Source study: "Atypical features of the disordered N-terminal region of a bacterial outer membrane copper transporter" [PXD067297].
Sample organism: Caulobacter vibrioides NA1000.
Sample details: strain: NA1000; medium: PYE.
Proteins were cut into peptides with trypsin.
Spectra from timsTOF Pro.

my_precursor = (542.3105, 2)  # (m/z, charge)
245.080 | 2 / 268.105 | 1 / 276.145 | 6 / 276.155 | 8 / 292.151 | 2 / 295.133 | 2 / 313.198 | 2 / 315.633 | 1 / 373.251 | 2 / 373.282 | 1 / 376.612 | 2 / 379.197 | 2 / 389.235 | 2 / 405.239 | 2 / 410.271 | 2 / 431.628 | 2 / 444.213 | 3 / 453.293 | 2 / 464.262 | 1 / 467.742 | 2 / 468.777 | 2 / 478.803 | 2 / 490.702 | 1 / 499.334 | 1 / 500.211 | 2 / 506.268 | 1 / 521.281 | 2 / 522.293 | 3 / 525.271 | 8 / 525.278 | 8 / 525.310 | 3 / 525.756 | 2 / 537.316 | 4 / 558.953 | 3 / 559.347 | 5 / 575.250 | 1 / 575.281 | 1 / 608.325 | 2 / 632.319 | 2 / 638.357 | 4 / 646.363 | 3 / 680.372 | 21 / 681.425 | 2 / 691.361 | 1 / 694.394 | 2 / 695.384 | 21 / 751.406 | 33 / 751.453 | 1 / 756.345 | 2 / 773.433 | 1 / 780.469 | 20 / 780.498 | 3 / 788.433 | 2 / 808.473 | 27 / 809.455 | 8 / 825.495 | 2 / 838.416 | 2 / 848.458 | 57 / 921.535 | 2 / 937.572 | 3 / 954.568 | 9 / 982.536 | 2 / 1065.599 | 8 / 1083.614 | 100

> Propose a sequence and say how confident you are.
  GVRPDLGLKE 99%

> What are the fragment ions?
276.155: y(2)+; 313.198: b(3)+; 389.235: y(3)+; 464.262: y(8)++; 468.777: b(9)++; 525.278: b(5)+; 559.347: y(5)+; 638.357: b(6)+; 695.384: b(7)+; 780.469: a(8)+; 808.473: b(8)+; 1083.614: parent+

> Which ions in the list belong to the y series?
y2, y3, y5 and y8.

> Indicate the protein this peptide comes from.
Large ribosomal subunit protein bL12 (rplL, B8GZW2), residues 80 to 89.

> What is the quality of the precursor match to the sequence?
Theoretical m/z 542.3115; mass error -1.8 ppm.

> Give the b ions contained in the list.
b3, b5, b6, b7, b8 and b9.